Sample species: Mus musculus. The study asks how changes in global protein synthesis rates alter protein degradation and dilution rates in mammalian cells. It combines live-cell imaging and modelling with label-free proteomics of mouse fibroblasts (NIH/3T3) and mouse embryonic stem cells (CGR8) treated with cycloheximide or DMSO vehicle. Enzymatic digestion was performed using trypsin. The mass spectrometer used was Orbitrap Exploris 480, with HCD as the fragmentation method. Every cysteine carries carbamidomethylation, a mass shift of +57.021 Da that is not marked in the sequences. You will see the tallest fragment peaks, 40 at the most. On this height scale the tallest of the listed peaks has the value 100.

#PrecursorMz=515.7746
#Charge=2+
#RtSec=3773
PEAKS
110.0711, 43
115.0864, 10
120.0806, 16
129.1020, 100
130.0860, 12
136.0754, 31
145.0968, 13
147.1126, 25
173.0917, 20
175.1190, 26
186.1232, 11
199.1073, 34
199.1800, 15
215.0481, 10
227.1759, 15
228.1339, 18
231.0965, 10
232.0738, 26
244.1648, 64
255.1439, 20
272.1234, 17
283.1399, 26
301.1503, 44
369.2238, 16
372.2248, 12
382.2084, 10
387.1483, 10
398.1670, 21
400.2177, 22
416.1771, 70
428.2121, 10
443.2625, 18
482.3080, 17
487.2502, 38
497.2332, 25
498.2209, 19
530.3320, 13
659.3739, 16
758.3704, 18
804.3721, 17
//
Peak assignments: [(147.1126, "y1"), (530.3320, "y5"), (659.3739, "y6"), (129.1020, "y1-H2O"), (130.0860, "y1-NH3"), (231.0965, "a2")]
Putative IDs:
1. EELEALQAK - probable
Chemical formula: C44H75N11O17
Calculated monoisotopic mass: 1029.5342 Da
Precursor error: +0.4 ppm
Intensity explained: 18%
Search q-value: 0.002
Protein: Exostosin-2 (Ext2, P70428)
Protein positions: 267-275
Species: Mus musculus
Observed mass: 1029.535 Da